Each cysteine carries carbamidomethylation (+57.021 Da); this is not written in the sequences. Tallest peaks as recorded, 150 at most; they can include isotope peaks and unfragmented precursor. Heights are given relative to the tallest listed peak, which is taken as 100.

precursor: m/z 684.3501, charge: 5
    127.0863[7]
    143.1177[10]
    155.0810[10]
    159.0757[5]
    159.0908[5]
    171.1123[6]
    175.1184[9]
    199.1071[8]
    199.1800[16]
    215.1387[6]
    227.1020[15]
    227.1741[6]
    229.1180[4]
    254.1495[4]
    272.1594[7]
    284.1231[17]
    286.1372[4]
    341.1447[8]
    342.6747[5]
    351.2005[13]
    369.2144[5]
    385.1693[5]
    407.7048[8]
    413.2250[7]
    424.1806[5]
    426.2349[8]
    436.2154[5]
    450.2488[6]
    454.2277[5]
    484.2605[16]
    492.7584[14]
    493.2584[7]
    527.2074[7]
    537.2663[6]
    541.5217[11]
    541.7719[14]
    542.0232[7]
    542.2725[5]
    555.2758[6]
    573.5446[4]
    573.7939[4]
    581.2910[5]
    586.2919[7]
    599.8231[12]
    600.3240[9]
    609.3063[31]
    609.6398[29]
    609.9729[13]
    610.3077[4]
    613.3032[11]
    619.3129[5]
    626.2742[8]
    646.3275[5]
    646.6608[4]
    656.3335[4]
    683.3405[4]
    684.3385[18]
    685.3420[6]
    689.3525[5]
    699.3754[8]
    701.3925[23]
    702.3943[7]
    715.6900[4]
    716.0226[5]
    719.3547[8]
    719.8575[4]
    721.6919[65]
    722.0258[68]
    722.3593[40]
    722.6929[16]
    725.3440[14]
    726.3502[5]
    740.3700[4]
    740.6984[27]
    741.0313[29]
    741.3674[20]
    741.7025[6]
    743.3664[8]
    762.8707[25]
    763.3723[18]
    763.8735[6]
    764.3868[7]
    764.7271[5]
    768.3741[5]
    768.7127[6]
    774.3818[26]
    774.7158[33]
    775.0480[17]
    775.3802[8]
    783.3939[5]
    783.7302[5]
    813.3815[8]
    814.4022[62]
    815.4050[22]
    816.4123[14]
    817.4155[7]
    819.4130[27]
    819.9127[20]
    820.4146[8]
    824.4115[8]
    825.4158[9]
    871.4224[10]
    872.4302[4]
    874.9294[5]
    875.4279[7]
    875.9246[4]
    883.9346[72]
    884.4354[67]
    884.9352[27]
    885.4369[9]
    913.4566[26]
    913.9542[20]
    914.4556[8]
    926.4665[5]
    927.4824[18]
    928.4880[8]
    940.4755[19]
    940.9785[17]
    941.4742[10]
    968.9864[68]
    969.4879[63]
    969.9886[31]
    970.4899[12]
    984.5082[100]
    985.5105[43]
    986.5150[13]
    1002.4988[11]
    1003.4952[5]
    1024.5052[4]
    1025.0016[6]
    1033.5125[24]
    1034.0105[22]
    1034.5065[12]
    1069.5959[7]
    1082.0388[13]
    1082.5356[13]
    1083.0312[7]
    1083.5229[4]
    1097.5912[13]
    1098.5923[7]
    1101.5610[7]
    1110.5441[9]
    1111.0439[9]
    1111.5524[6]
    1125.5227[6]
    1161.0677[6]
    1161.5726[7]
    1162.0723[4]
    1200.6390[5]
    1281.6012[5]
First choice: EGAKEALDLGITGPEGIEISRPEELEAEATHR (99%)
Modifications: none; Mass error: +2.4 ppm; Intensity explained: 62%; Bond coverage: 19 of 31; Source protein: Dihydropyrimidinase-related protein 5 (DPYSL5, Q9BPU6); Position in protein: 200-231; Measured neutral mass: 3416.714 Da
Matched peaks: 127.0863 int(GP-CO) | 143.1177 int(LG-CO) | 155.0810 int(GP) | 159.0757 a2 | 171.1123 int(LG) | 175.1184 y1 | 199.1071 int(PE-CO) | 215.1387 int(IT) | 227.1020 int(PE) | 229.1180 int(LD) | 254.1495 int(GIT-H2O) | 272.1594 int(GIT) | 284.1231 int(GPE) | 286.1372 int(DLG) | 341.1447 int(GPEG) | 342.6747 y6++ | 369.2144 int(ITGP) | 385.1693 int(TGPE) | 413.2250 y3 | 484.2605 y4 | 599.8231 b12++ | 600.3240 b12++ isotope | 613.3032 y5 | 646.3275 y17+++ | 646.6608 y17+++ isotope | 719.3547 y12++ | 719.8575 y12++ isotope | 721.6919 y19+++ | 722.0258 y19+++ isotope | 722.3593 y19+++ 2nd isotope | 722.6929 y19+++ 3rd isotope | 740.6984 y20+++ | 741.0313 y20+++ isotope | 741.3674 y20+++ 2nd isotope | 741.7025 y20+++ 3rd isotope | 762.8707 y13++ | 763.3723 y13++ isotope | 763.8735 y13++ 2nd isotope | 774.3818 y21+++ | 774.7158 y21+++ isotope | 775.0480 y21+++ 2nd isotope | 775.3802 y21+++ 3rd isotope | 813.3815 y7 | 819.4130 y14++ | 819.9127 y14++ isotope | 820.4146 y14++ 2nd isotope | 874.9294 y15-H2O++ | 875.4279 y15-NH3++ | 875.9246 y15-NH3++ isotope | 883.9346 y15++ | 884.4354 y15++ isotope | 884.9352 y15++ 2nd isotope | 885.4369 y15++ 3rd isotope | 926.4665 y8 | 927.4824 b9 | 928.4880 b9 isotope | 940.4755 y16++ | 940.9785 y16++ isotope | 941.4742 y16++ 2nd isotope | 968.9864 y17++ | 969.4879 y17++ isotope | 969.9886 y17++ 2nd isotope | 970.4899 y17++ 3rd isotope | 1002.4988 b29+++ | 1024.5052 y18-H2O++ | 1025.0016 y18-NH3++ | 1033.5125 y18++ | 1034.0105 y18++ isotope | 1034.5065 y18++ 2nd isotope | 1082.0388 y19++ | 1082.5356 y19++ isotope | 1083.0312 y19++ 2nd isotope | 1097.5912 b11 | 1098.5923 b11 isotope | 1110.5441 y20++ | 1111.0439 y20++ isotope | 1111.5524 y20++ 2nd isotope | 1161.0677 y21++ | 1161.5726 y21++ isotope | 1162.0723 y21++ 2nd isotope | 1281.6012 y11

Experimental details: The sample material stems from Homo sapiens. Which fragmentation method? HCD.